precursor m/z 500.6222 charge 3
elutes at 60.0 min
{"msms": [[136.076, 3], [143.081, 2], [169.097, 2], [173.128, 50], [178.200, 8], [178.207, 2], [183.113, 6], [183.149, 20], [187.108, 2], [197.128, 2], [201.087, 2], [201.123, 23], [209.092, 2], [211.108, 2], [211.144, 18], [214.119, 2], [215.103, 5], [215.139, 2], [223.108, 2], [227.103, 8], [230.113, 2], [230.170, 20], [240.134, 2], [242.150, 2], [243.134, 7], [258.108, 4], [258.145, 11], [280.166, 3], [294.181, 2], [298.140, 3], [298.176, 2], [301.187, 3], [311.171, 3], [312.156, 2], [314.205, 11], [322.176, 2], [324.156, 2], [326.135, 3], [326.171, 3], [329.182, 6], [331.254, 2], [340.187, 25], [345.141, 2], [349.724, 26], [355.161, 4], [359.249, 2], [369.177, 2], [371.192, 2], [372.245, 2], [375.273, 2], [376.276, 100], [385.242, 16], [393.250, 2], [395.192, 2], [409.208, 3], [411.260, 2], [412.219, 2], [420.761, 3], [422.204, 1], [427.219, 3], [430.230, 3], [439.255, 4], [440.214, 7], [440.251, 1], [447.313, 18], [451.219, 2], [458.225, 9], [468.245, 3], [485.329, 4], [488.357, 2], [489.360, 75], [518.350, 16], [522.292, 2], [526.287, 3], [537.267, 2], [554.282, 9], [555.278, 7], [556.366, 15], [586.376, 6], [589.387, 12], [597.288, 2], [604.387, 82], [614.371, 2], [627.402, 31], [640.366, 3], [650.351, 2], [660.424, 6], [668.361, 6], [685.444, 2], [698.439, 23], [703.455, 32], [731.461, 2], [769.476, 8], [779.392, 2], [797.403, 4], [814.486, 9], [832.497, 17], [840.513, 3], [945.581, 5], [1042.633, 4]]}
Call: SLGAEPLEVDLK(+229.16)
Match confidence: 99%
Modified residues: a TMT 6/10/11-plex tag on K12
Molecular formula: C64[13C]4H115N14[15N]O22
Calculated mass: 1498.8446 Da
Precursor error: +0.1 ppm
Share of listed intensity explained: 70%
Bond coverage: 10 of 11
Protein: NAD(P) transhydrogenase, mitochondrial (Nnt, Q61941)
Protein positions: 268-279
Protein's organism: Mus musculus
Order not fixed by the main ion series: S1-L2
Annotated peaks: y1 +K(+229.16) 376.276; y2 +L 489.360; y3 +D 604.387; y4 +V 703.455; y5 +E 832.497; y6 +L 945.581; y7 +P 1042.633; b2 +SL 201.123; b3 +G 258.145; b4 +A 329.182; b5 +E 458.225; b6 +P 555.278; b7 +L 668.361; b8 +E 797.403; y1-NH3 359.249; y3-H2O 586.376; y3-NH3 2+ 294.181; y4-H2O 685.444; y5-H2O 814.486; b2-H2O 183.113; b3-H2O 240.134; b4-H2O 311.171; b5-H2O 440.214; b6-H2O 537.267; b7-H2O 650.351; b8-H2O 779.392; a2 173.128; a4 301.187; a5 430.230; a7 640.366; internal PL-CO 183.149; internal VD-CO 187.108; internal AE 201.087; internal EP-H2O 209.092; internal PL 211.144; internal VD 215.103; internal LE-CO 215.139; internal EP 227.103; internal LGA 242.150; internal LE 243.134; internal GAE 258.108; internal AEP 298.140; internal EPL-H2O 322.176; internal EPL 340.187; internal GAEP 355.161; internal LGAE 371.192; internal PLEV 439.255; internal PLEVD 554.282; intact tag 230.170

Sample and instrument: Organism(s): Mus musculus. Conditions of this sample: run type: fraction series; material: liver; genotype: Hlcs floxed; time: 24 h fasted; tmt mix: eGFP-injected control and iCre-injected Hlcs liver knockout; fraction: 22. Digestion enzyme: trypsin. Note that the data were acquired on Orbitrap Fusion Lumos with HCD fragmentation.